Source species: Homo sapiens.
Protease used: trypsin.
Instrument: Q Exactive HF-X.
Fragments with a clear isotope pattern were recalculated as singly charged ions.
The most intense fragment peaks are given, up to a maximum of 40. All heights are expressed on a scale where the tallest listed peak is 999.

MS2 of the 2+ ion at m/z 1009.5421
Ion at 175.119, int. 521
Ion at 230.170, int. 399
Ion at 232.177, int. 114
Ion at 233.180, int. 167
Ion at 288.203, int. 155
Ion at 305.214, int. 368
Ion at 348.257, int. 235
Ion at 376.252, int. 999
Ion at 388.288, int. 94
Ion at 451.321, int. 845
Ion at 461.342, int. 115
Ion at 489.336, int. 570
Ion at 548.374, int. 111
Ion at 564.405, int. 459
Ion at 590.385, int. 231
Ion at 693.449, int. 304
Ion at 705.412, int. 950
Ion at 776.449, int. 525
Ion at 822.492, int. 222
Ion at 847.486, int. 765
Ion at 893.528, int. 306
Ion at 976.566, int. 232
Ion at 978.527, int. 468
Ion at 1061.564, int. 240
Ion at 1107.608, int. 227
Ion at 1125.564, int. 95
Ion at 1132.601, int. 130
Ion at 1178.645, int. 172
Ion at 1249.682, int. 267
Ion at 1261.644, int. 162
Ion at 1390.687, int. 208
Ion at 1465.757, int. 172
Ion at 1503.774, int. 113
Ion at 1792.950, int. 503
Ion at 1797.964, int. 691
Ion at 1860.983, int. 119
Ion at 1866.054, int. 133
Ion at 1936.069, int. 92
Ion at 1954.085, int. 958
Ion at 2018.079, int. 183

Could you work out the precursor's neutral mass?
That works out to 2017.070 Da: (m/z − 1.00728) × 2.

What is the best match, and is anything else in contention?
#1 (+304.21)-AITDAAMM(+15.99)AEELK(+304.21), 98%

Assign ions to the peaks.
[(451.321, "y1 +K(+304.21)"), (564.405, "y2 +L"), (693.449, "y3 +E"), (822.492, "y4 +E"), (893.528, "y5 +A"), (376.252, "b1 +(+304.21)-A"), (489.336, "b2 +I"), (590.385, "b3 +T"), (705.412, "b4 +D"), (776.449, "b5 +A"), (847.486, "b6 +A"), (978.527, "b7 +M"), (1125.564, "b8 +M(+15.99)"), (976.566, "y6-CH4SO"), (1107.608, "y7-CH4SO"), (1178.645, "y8-CH4SO"), (1249.682, "y9-CH4SO"), (1465.757, "y11-CH4SO"), (1061.564, "b8-CH4SO"), (1132.601, "b9-CH4SO"), (1261.644, "b10-CH4SO"), (1390.687, "b11-CH4SO"), (1503.774, "b12-CH4SO"), (348.257, "a1"), (461.342, "a2"), (2018.079, "parent"), (305.214, "intact tag")]

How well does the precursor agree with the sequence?
Computed m/z 1009.5433, giving -1.2 ppm error.

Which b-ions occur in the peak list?
b1, b2, b3, b4, b5, b6, b7 and b8.